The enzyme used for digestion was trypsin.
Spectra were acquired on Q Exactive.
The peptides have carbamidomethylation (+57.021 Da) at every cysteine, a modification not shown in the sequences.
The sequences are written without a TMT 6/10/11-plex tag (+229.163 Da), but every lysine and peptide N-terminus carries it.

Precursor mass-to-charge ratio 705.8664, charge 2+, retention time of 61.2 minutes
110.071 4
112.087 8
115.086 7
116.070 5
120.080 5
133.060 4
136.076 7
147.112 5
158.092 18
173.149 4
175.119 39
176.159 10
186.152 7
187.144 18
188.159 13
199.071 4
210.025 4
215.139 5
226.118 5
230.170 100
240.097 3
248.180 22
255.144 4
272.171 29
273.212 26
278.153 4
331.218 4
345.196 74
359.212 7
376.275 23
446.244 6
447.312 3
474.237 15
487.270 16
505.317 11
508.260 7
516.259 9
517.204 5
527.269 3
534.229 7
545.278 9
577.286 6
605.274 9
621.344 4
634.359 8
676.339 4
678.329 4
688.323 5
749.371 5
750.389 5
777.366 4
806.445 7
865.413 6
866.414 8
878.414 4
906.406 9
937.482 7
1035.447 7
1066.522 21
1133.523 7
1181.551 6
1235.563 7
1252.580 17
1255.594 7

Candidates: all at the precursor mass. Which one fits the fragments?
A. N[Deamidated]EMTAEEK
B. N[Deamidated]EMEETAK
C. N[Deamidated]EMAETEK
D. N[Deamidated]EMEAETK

The peptide is N[Deamidated]EMTAEEK (A). Counting the matched b and y ions gives 12 for A, 9 for B, 10 for C and 8 for D.

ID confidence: almost certain, 99%
Peak labels:
- intact tag, 230.17
- b1, 345.20
- y1, 376.28
- a2, 446.24
- b2, 474.24
- y2, 505.32
- a3, 577.29
- b3, 605.27
- y3, 634.36
- b4-H2O, 688.32
- a5, 749.37
- b5, 777.37
- y5, 806.45
- a6, 878.41
- b6, 906.41
- y6, 937.48
- b7, 1035.45
- y7, 1066.52